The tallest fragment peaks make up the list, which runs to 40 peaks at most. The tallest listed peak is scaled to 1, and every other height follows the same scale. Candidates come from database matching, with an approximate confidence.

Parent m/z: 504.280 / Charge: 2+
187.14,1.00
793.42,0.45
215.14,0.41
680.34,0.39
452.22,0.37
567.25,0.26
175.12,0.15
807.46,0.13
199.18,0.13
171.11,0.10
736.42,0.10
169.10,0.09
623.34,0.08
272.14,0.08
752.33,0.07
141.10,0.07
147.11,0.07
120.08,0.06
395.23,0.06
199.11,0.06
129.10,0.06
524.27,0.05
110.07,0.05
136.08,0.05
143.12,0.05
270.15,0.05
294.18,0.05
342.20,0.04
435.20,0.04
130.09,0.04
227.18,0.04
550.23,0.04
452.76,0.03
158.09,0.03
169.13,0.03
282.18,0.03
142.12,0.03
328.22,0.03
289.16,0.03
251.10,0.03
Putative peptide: TLIIDYNR
How sure: 0.99
Mods: none; Formula: C45H74N12O14; Monoisotopic mass: 1006.5447 Da; Explained intensity: 72%; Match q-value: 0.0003; Measured neutral mass: 1006.545 Da
Interpreted peaks:
187.14,1.00 <a2>
793.42,0.45 <y6>
215.14,0.41 <b2>
680.34,0.39 <y5>
452.22,0.37 <y3>
567.25,0.26 <y4>
175.12,0.15 <y1>
807.46,0.13 <none>
199.18,0.13 <int. LI-CO>
171.11,0.10 <none>
736.42,0.10 <none>
169.10,0.09 <none>
623.34,0.08 <none>
272.14,0.08 <y2-NH3>
752.33,0.07 <none>
141.10,0.07 <none>
147.11,0.07 <none>
120.08,0.06 <none>
395.23,0.06 <none>
199.11,0.06 <none>
129.10,0.06 <none>
524.27,0.05 <none>
110.07,0.05 <none>
136.08,0.05 <imm(Y)>
143.12,0.05 <none>
270.15,0.05 <none>
294.18,0.05 <none>
342.20,0.04 <int. IID>
435.20,0.04 <y3-NH3>
130.09,0.04 <none>
227.18,0.04 <int. LI>
550.23,0.04 <y4-NH3>
452.76,0.03 <none>
158.09,0.03 <y1-NH3>
169.13,0.03 <none>
282.18,0.03 <none>
142.12,0.03 <none>
328.22,0.03 <b3>
289.16,0.03 <y2>
251.10,0.03 <none>

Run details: Species listed for the study: Spodoptera frugiperda and Trichoplusia ni. Recorded for this sample: strain: Sf21; material: cells; extract: tryptic peptides, high pH reversed-phase prefractionated; method: MaxQuant Andromeda peak list, HCD FTMS. The sample was digested using trypsin. Charge deconvolution was applied to those fragments whose charge was readable.